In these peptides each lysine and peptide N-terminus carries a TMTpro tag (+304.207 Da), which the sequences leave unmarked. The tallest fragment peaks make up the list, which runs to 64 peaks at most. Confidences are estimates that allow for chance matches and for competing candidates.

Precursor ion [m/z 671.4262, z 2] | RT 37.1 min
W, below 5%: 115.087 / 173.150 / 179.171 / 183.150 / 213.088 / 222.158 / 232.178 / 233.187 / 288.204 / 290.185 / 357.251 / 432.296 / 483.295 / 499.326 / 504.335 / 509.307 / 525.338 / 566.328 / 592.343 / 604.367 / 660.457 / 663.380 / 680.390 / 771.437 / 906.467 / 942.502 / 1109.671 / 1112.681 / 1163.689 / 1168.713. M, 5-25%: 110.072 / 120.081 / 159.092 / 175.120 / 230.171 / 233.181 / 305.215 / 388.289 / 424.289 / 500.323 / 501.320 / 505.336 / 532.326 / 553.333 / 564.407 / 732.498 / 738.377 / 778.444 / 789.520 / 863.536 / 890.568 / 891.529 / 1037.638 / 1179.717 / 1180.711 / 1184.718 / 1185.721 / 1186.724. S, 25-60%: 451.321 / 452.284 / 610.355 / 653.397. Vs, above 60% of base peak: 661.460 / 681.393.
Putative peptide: FTGAPLK
Est. probability: 99%
Mods: only the fixed ones | Chemical formula: C51[13C]14H106N10[15N]4O15 | Intensity explained: 61% | Backbone bonds with an ion: 6 of 6 | Source protein: Metaxin-1 (Mtx1, P47802) | Species: Mus musculus | Order not shown by the fragments: none
Matched peaks:
- 120.081: imm F
- 305.215: tag ion
- 424.289: a1
- 451.321: y1
- 452.284: b1
- 525.338: a2
- 553.333: b2
- 564.407: y2
- 592.343: b3-18
- 610.355: b3
- 653.397: a4
- 661.460: y3
- 663.380: b4-18
- 681.393: b4
- 732.498: y4
- 778.444: b5
- 789.520: y5
- 863.536: a6
- 890.568: y6
- 891.529: b6

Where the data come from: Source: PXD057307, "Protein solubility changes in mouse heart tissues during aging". The biological source of the sample is Mus musculus. Experimental condition: material: heart tissue; fraction: 31. The enzyme used for digestion was trypsin. Measured on Q Exactive HF (HCD).